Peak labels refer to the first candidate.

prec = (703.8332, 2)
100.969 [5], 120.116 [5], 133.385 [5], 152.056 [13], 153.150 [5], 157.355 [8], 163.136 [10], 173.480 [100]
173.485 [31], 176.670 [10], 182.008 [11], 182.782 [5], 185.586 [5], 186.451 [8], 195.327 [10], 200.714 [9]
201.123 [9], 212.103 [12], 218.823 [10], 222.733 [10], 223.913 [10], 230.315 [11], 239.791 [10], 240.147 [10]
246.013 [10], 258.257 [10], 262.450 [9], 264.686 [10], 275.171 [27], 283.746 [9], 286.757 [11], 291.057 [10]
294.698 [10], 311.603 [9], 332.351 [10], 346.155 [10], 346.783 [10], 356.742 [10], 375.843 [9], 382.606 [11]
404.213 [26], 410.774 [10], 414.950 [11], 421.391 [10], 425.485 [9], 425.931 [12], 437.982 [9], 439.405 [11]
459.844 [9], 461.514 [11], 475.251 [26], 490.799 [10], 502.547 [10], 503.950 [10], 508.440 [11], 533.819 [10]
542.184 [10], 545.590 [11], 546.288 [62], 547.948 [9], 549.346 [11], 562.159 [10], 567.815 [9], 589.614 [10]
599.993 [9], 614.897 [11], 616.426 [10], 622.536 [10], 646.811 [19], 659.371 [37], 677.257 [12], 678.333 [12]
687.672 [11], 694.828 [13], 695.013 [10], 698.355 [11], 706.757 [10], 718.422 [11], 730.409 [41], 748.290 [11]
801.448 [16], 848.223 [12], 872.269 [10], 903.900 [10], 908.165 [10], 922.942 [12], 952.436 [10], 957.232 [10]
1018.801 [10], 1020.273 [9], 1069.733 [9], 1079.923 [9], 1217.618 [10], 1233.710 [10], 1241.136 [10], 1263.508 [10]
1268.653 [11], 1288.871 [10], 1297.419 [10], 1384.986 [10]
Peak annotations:
- 275.171: y3 +GAK
- 404.213: y4 +E
- 475.251: y5 +A
- 546.288: y6 +A
- 659.371: y7 +L
- 730.409: y8 +A
- 801.448: y9 +A
- 952.436: y10 +C(triox)
- 646.811: y13^2+ +PDK
- 212.103: b2 +NP
- 677.257: b6
- 748.290: b7 +A
- 201.123: y2-NH3
- 694.828: precursor-H2O^2+
Peptide call: NPDKC(triox)AALAAEGAK - probable
Formula: C56H95N17O23S
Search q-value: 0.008
Species: Chlamydomonas reinhardtii

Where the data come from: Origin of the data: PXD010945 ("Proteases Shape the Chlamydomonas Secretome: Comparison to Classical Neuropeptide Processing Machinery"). Sample from Chlamydomonas reinhardtii. Recorded for this sample: material: soluble secretome of mating gametes; extract: SDS-PAGE gel slice, tryptic digest. The proteins underwent trypsin digestion. The instrument in this experiment was Orbitrap Fusion; ions were fragmented by HCD.